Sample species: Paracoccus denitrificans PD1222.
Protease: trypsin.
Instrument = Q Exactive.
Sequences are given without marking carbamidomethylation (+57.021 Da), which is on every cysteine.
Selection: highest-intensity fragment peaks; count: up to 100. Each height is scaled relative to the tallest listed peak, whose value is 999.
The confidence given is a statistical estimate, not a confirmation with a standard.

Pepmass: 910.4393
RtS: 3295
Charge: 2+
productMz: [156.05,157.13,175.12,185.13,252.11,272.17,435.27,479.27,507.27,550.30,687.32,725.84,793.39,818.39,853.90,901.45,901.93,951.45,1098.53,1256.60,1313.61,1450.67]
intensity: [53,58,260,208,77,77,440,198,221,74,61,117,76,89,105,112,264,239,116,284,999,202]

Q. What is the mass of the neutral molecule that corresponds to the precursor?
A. Taking the proton mass 1.00728 off the m/z and then multiplying by 2 gives 1818.864 Da.

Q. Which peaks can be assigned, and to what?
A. [(175.12, "y1 +R"), (435.27, "y3 +FL"), (550.30, "y4 +D"), (793.39, "y7 +GGE"), (951.45, "y9 +GT"), (1098.53, "y10 +F"), (1256.60, "y12 +GT"), (1313.61, "y13 +G"), (1450.67, "y14 +H"), (725.84, "y14++"), (818.39, "y16++ +AN"), (853.90, "y17++ +A"), (185.13, "b2 +IA"), (507.27, "b5 +ANH"), (157.13, "a2"), (479.27, "a5"), (901.45, "precursor-H2O++"), (901.93, "precursor-NH3++"), (252.11, "internal NH")]

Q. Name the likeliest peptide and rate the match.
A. IAANHGGTFGTGGEDFLR
Conf.: 0.99
Could also be: nothing close

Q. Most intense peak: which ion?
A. At m/z 1313.61: y13, corresponding to the last 13 residues (GGTFGTGGEDFLR), charge 1+.